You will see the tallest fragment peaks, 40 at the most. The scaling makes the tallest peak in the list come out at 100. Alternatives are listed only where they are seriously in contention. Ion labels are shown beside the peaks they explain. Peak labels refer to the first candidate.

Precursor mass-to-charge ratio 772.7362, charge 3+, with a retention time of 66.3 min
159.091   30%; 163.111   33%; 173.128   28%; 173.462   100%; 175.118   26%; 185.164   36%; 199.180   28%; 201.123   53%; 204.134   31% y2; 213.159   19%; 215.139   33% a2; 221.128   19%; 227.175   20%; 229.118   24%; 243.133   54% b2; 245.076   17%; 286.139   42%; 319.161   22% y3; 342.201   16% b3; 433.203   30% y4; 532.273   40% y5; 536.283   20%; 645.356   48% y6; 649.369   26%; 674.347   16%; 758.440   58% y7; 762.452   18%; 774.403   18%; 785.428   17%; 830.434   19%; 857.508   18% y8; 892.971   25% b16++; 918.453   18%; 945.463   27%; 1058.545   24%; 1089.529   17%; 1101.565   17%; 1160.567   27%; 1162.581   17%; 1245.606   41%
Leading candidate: LEVKPGDEVTFDEVILVNDGK
Probability: 99%
Modified residues: none
Theoretical neutral mass: 2315.1897 Da
Intensity explained: 32%
Neutral mass: 2315.187 Da

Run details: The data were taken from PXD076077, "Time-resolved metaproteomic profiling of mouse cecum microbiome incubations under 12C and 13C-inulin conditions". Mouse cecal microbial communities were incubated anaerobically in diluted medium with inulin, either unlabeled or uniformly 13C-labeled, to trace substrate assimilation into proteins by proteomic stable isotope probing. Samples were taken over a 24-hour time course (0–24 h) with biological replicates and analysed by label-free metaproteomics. Peptides were produced with trypsin as the protease. Acquired on Orbitrap Fusion with HCD.